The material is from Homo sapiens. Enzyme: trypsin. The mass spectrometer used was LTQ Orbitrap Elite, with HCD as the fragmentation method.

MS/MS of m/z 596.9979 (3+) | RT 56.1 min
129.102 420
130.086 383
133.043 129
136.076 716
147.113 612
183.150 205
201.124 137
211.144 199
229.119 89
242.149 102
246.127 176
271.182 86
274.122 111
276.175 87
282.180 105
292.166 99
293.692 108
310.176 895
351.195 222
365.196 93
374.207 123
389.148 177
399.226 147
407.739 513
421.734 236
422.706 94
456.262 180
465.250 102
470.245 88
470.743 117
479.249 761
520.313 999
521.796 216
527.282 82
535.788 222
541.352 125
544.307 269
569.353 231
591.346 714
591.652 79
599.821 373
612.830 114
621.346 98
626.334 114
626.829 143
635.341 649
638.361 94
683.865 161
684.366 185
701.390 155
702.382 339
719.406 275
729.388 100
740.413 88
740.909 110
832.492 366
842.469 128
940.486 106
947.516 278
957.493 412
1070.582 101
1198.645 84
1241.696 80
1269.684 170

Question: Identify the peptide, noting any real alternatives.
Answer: NGRKIC(cam)LDLQAPLYK (0.99)

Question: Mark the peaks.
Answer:
520.313	y4+
310.176	y2+
479.249	b8++
136.076	immonium Y
591.346	y5+
635.341	b11++
147.113	y1+
129.102	y1-H2O+
957.493	b8+
130.086	y1-NH3+
599.821	b10++
832.492	y7+
702.382	y6-NH3+
947.516	y8+
719.406	y6+
421.734	b7++
569.353	b5+
535.788	b9++
521.796	y9-H2O++
183.150	PL-CO internal
211.144	PL internal
684.366	b12++ M+1
456.262	b4+
389.148	C(cam)LD internal
246.127	IC(cam)-CO internal
1269.684	b11+
683.865	b12++
701.390	a6+
626.829	b11-NH3++
201.124	LD-CO internal
133.043	immonium C(cam)
842.469	b7+
541.352	a5+
374.207	PLY internal
470.743	b8-NH3++
626.334	b11-H2O++
274.122	IC(cam) internal
740.909	b13++ M+1
282.180	APL internal
465.250	y8-H2O++
242.149	LQ internal
1070.582	b9+
729.388	b6+
292.166	y2-H2O+
365.196	b6++
229.119	LD internal
740.413	b13++
470.245	b8-H2O++
276.175	b5-H2O++
1198.645	b10+
527.282	b9-NH3++